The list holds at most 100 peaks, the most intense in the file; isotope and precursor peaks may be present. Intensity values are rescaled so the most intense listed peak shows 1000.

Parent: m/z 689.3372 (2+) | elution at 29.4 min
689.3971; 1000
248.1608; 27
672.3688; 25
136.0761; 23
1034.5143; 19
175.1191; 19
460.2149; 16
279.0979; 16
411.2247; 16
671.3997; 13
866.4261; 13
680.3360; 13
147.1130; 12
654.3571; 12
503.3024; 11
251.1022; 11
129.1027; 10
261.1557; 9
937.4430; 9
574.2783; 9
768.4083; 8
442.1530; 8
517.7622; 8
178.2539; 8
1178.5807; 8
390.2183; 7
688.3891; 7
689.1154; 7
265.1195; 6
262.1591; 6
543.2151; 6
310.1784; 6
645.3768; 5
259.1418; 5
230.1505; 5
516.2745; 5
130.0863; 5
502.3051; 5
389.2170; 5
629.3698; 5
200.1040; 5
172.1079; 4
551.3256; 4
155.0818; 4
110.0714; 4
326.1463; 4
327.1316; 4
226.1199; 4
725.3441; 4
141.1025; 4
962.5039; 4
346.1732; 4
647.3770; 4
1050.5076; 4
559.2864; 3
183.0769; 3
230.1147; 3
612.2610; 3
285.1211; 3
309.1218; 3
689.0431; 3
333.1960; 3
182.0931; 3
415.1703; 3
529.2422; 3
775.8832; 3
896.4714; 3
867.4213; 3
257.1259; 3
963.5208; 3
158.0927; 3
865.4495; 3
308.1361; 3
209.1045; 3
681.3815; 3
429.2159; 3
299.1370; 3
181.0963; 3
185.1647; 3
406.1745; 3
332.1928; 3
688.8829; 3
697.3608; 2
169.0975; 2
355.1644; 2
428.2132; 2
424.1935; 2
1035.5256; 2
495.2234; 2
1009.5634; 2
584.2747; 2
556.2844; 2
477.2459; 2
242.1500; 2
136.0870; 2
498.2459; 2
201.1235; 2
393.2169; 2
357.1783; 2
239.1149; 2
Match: QAGSPAGEEGALYK, high
Elemental formula: C59H92N16O22 | Calculated mass: 1376.6572 Da | Error: +1.9 ppm | Explained intensity: 11% | Bonds covered: 7 of 13 | Observed mass: 1376.660 Da | Specificity: one end was not made by the enzyme | Order not shown by the fragments: Q1-A2, P5-A6, G7-E9, G10-L12
Ion assignments: 147.1130 y1 +K | 310.1784 y2 +Y | 551.3256 y5 +GAL | 866.4261 y8 +GEE | 1034.5143 y10 +PA | 517.7622 y10²⁺ | 1178.5807 y12 +GS | 200.1040 b2 +QA | 257.1259 b3 +G | 129.1027 y1-H2O | 130.0863 y1-NH3 | 182.0931 b2-H2O | 183.0769 b2-NH3 | 239.1149 b3-H2O | 326.1463 b4-H2O | 327.1316 b4-NH3 | 424.1935 b5-NH3 | 495.2234 b6-NH3 | 1050.5076 b12-H2O | 172.1079 a2 | 680.3360 precursor-H2O²⁺ | 226.1199 internal PAG | 242.1500 internal GAL | 355.1644 internal PAGE | 136.0761 imm(Y) | 1035.5256 y10 M+1

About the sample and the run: The sample is from Moorella thermoacetica ATCC 39073. Protease for the digest: trypsin. Measured on Orbitrap Fusion Lumos (HCD).